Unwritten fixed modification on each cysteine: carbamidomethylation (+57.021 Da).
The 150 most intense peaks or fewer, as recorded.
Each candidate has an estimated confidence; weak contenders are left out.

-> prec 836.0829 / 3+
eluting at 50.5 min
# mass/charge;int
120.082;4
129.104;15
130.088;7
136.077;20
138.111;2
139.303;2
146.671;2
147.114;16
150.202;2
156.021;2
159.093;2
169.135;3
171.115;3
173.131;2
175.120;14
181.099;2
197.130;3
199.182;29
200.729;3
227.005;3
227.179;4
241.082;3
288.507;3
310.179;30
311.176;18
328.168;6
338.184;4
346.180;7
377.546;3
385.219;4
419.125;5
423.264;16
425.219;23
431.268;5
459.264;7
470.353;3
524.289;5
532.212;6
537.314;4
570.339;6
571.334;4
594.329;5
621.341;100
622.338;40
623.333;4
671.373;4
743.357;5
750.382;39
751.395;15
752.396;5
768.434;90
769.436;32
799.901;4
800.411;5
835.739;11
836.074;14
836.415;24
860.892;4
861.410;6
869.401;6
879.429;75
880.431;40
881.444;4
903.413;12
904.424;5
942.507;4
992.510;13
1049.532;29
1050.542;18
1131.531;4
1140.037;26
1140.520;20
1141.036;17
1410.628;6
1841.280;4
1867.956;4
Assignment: PVINKGCLRATSCGLEEPVSYR
Confidence: 90%
Modified residues: only the fixed ones | Molecular formula: C106H176N32O34S2 | Precursor error: -8.0 ppm | Matched intensity: 44% | Backbone bonds with an ion: 10 of 21 | From protein: Sperm acrosome membrane-associated protein 4 (SPACA4, Q8TDM5) | Residues: 59-80 | Taxon: Homo sapiens | Residues the ladder does not order: P1-V2, I3-C13
Explained peaks: y1 (175.120); y2 (338.184); y3 (425.219); y4 (524.289); y5 (621.341); y5(2+) (311.176); y6 (750.382); y7 (879.429); y8 (992.510); y9 (1049.532); b2 (197.130); y7-18 (861.410); b7-18 (751.395); b17-18 (1867.956); a2 (169.135); internal-GL (171.115); Y immonium (136.077); b7-18 M+1 (752.396); y7 M+1 (880.431); y9 M+1 (1050.542)

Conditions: Species of origin: Homo sapiens. The fragments were produced by HCD.